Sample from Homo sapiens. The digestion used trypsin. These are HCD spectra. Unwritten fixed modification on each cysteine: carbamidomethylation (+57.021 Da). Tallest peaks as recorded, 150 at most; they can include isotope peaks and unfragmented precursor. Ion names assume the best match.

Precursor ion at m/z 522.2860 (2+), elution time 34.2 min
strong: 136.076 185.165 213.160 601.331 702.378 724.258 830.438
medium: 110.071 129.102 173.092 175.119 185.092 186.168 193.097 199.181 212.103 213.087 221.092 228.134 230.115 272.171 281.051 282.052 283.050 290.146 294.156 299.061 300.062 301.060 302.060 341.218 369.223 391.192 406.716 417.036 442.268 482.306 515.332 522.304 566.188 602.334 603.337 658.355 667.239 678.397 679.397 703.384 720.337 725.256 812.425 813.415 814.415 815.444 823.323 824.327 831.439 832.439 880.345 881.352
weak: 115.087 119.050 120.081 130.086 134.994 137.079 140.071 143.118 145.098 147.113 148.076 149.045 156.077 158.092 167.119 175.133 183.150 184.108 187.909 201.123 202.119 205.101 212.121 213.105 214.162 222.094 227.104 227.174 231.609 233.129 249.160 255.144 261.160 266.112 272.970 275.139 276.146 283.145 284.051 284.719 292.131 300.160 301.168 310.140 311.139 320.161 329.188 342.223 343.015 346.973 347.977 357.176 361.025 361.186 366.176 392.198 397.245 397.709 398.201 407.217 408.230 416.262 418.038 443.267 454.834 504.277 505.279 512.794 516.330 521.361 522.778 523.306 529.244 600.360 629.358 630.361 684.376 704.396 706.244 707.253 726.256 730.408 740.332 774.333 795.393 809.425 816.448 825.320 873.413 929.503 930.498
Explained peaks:
- 158.092: y(1)-NH3
- 175.119: y(1)
- 185.165: a(2)
- 186.168: a(2) 13C
- 202.119: int QT-CO
- 212.103: int QT-H2O
- 213.105: int QT-H2O 13C
- 213.160: b(2)
- 214.162: b(2) 13C
- 228.134: int VQ
- 230.115: int QT
- 290.146: y(2)
- 301.168: y(5)^2+
- 341.218: b(3)
- 342.223: b(3) 13C
- 391.192: y(3)
- 392.198: y(3) 13C
- 406.716: y(7)-H2O^2+
- 407.217: y(7)-H2O^2+ 13C
- 442.268: b(4)
- 504.277: y(4)
- 505.279: y(4) 13C
- 512.794: precursor-H2O^2+
- 601.331: y(5)
- 602.334: y(5) 13C
- 603.337: y(5) 13C2
- 702.378: y(6)
- 703.384: y(6) 13C
- 812.425: y(7)-H2O
- 813.415: y(7)-NH3
- 814.415: y(7)-NH3 13C
- 830.438: y(7)
- 831.439: y(7) 13C
- 832.439: y(7) 13C2
- 929.503: y(8)
- 930.498: y(8) 13C
Call: LVQTPLTDR as its M+1 isotope - strong, 90%
Formula: C45H79N13O15 | Explained intensity: 55% | Species: Homo sapiens | Order not fixed by the main ion series: none